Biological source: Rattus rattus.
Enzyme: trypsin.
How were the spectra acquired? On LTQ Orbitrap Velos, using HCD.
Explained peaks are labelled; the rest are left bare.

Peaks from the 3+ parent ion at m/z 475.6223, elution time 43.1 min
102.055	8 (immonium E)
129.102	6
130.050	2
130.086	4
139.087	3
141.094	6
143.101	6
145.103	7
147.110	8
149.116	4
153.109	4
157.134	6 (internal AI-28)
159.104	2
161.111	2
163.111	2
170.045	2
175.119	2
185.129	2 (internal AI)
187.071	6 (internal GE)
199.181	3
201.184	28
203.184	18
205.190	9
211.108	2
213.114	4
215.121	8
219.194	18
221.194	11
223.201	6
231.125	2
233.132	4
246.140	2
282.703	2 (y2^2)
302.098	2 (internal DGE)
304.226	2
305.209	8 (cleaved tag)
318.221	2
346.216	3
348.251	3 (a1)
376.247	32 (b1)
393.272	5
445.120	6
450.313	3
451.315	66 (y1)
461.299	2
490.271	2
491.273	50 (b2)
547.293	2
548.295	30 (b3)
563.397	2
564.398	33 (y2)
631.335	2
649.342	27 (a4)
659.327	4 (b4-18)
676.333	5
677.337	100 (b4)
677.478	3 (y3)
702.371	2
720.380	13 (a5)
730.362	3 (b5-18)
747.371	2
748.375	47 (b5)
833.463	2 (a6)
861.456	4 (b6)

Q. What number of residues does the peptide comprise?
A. The peptide has 8 residues.

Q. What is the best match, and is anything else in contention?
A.
1. (itraq8)-ADGEAILK(itraq8) 99%

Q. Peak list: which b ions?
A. b1, b2, b3, b4, b5 and b6.

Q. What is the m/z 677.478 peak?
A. m/z 677.478 is identified as y3, representing the last 3 residues (ILK), charge 1+.

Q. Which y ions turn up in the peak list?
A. y1, y2 and y3.

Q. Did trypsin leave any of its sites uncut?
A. No, none.